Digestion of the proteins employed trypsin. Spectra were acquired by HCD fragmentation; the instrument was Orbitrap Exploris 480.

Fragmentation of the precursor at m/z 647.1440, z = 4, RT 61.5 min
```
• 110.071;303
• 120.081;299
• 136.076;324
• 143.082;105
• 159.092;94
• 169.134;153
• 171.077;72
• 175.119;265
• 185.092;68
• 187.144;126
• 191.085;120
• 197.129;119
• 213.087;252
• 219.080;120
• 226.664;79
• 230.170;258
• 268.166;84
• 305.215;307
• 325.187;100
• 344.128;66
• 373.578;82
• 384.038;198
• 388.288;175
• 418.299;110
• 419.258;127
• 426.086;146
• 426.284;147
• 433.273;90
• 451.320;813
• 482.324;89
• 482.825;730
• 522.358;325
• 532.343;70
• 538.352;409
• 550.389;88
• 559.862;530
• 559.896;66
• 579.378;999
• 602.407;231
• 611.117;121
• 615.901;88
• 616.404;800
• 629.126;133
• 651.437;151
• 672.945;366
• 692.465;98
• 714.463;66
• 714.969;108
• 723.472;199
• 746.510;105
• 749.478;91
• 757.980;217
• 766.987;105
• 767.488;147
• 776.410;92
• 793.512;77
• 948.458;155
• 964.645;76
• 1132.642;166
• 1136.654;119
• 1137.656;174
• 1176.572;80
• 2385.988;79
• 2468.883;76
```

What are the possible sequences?
  (tmtpro)-NK(tmtpro)LPGLITSMETIGAK(tmtpro) (prob. 0.99)

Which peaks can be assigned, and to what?
internal SM-CO	191.085
internal SM	219.080
internal LPG	268.166
intact tag	305.215
b1	419.258
b2^2	426.284
y1	451.320
b3^2	482.825
y2	522.358
b5^2	559.862
y3	579.378
b6^2	616.404
b7^2	672.945
y4	692.465
b8-H2O^2	714.463
b8-H2O^2+i	714.969
b8^2	723.472
b9-H2O^2	757.980
b9^2	766.987
b9^2+i	767.488
y5	793.512
b3	964.645